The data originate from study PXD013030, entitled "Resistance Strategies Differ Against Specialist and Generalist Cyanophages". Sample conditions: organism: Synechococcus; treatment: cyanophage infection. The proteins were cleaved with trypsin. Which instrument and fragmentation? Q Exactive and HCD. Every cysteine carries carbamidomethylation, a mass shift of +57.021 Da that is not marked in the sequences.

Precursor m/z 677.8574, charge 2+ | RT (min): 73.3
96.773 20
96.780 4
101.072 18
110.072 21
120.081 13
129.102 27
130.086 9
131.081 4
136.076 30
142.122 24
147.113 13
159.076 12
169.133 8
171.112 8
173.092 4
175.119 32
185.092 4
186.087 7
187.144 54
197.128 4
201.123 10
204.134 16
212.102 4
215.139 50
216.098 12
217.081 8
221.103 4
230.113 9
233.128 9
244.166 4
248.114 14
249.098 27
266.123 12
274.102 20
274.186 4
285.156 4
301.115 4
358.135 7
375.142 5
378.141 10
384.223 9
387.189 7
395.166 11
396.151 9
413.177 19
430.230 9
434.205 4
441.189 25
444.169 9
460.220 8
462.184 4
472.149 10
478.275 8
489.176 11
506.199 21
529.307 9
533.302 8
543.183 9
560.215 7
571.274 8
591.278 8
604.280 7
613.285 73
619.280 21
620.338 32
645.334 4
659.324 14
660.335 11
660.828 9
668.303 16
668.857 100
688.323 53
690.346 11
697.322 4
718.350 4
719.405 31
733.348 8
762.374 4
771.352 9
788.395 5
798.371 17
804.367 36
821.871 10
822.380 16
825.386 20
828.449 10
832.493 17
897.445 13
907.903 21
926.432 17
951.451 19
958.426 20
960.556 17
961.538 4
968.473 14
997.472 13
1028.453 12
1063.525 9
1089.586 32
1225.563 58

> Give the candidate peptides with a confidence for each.
QHEQLVSTASVR 0.99

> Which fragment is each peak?
175.119 [y1], 274.186 [y2], 533.302 [y5], 620.338 [y6], 719.405 [y7], 832.493 [y8], 960.556 [y9], 1089.586 [y10], 266.123 [b2], 395.166 [b3], 248.114 [b2-18], 249.098 [b2-17], 378.141 [b3-17], 506.199 [b4-17], 619.280 [b5-17], 718.350 [b6-17], 1063.525 [b10-18], 101.072 [a1], 668.857 [precursor-18^2+], 110.072 [imm. H]
Another precursor seems to contribute: ITGDTSTQPMATHPGETER (3+, m/z 676.98): 215.139 [b2], 387.189 [b4], 688.323 [y6], 804.367 [b8], 825.386 [y7], 926.432 [y8], 997.472 [y9], 1225.563 [y11]